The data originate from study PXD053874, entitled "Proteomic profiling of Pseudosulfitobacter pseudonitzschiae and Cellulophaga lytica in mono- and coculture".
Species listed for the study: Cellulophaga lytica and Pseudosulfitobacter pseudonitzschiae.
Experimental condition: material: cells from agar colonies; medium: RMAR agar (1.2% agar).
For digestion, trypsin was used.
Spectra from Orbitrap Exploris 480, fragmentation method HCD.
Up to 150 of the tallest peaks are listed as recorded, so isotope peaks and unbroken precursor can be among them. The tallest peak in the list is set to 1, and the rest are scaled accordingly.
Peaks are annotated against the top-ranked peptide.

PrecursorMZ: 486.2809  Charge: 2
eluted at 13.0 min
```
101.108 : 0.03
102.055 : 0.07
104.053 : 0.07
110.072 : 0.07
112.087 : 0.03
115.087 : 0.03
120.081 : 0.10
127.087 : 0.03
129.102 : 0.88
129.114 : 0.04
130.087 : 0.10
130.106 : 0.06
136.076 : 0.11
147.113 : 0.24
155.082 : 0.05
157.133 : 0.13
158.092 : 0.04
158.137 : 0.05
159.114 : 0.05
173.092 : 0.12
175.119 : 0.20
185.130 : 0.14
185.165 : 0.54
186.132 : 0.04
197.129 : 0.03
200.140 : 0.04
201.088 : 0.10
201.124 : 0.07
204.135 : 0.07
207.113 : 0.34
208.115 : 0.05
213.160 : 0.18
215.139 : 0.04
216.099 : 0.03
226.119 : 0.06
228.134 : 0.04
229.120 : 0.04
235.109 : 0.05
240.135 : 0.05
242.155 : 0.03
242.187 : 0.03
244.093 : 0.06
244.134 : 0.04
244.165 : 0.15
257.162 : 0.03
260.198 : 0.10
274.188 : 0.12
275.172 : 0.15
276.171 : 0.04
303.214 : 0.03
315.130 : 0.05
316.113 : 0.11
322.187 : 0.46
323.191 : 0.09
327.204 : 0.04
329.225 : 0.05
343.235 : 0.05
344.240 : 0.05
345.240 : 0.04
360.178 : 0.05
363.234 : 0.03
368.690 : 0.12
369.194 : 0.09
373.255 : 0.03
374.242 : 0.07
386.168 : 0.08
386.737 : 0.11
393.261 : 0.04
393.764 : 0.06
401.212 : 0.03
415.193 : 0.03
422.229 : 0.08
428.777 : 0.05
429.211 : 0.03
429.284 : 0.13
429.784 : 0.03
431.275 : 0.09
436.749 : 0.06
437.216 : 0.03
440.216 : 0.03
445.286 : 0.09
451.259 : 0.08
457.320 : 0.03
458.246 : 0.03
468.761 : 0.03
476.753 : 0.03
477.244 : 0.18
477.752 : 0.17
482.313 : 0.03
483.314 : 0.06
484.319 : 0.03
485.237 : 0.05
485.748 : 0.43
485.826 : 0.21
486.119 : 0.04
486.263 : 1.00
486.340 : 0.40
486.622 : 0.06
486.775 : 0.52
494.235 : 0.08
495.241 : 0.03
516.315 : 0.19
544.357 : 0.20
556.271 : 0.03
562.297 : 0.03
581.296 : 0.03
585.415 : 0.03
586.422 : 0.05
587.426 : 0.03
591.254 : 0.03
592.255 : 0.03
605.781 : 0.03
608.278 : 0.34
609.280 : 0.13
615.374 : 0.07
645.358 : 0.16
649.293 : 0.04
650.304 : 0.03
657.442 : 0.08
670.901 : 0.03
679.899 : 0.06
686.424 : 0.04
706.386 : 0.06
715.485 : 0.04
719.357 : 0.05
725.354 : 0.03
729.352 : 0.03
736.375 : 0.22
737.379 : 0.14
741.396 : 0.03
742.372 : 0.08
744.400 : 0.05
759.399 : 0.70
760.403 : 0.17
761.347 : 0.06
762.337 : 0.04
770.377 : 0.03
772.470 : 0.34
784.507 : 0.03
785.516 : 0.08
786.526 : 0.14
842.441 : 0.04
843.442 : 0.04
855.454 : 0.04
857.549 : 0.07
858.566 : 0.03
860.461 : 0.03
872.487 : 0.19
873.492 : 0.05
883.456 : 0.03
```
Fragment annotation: 147.113 y1+ +K, 204.135 y2+ +G, 275.172 y3+ +A, 374.242 y4+ +V, 516.315 y6+ +AA, 645.358 y7+ +E, 759.399 y8+ +N, 872.487 y9+ +L, 436.749 y9++, 213.160 b2+ +VL, 327.204 b3+ +N, 129.102 y1-H2O+, 130.087 y1-NH3+, 257.162 y3-H2O+, 741.396 y8-H2O+, 742.372 y8-NH3+, 855.454 y9-NH3+, 581.296 b6-NH3+, 185.165 a2+, 228.134 VAG internal, 315.130 NEA internal, 386.168 NEAA internal, 101.108 K immonium, 102.055 E immonium, 130.106 y1-H2O+ isotope, 760.403 y8+ isotope, 873.492 y9+ isotope
Leading candidate: VLNEAAVAGK
Estimated probability: 99%
Mods: none | Monoisotopic mass: 970.5447 Da | Share of listed intensity explained: 28% | Bond coverage: 8 of 9 | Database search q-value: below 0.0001 | Species: Cellulophaga lytica | Order not shown by the fragments: none